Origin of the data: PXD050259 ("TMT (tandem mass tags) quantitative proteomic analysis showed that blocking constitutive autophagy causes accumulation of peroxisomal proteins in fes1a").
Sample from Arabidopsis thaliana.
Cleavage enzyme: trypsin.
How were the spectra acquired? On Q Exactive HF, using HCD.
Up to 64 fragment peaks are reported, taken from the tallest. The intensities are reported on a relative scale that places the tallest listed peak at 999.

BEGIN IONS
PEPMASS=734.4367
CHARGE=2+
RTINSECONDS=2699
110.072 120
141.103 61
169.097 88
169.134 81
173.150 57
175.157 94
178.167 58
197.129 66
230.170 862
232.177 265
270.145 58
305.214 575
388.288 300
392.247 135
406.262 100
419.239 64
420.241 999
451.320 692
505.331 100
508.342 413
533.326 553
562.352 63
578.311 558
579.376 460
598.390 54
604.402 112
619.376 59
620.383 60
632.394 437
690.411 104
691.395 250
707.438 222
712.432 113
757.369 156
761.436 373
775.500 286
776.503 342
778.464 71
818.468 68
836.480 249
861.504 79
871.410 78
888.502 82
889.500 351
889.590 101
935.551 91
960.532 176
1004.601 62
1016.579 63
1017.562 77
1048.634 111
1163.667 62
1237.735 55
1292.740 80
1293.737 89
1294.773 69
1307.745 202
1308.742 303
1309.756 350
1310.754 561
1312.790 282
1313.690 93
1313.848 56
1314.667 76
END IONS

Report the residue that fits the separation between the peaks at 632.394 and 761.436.
The gap is 129.042, which matches glutamate (E), residue mass 129.043.

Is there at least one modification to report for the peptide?
Yes, it is modified: a TMTpro tag on the N-terminus and a TMTpro tag on K8.

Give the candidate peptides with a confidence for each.
[+304.2071]-DLVEQAGK[+304.2071]
Chance of being right: 0.99
Not ruled out: none

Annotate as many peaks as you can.
305.214: intact tag | 392.247: a1 | 420.241: b1 | 451.320: y1 | 505.331: a2 | 508.342: y2 | 533.326: b2 | 562.352: y3-NH3 | 579.376: y3 | 604.402: a3 | 632.394: b3 | 690.411: y4-NH3 | 707.438: y4 | 761.436: b4 | 818.468: y5-H2O | 836.480: y5 | 861.504: a5 | 889.500: b5 | 935.551: y6 | 960.532: b6 | 1017.562: b7 | 1048.634: y7

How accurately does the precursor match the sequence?
-0.1 ppm, based on a calculated m/z of 734.4368.

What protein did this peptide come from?
Putative chaperone protein ClpB2, chloroplastic (CLPB2, F4JVJ1), residues 135 to 142; it is shared, with other genes numbering 5.

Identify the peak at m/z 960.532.
That peak, m/z 960.532, is b6: the first 6 residues (DLVEQA), charge 1+.

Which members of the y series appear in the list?
y1, y2, y3, y4, y5, y6 and y7.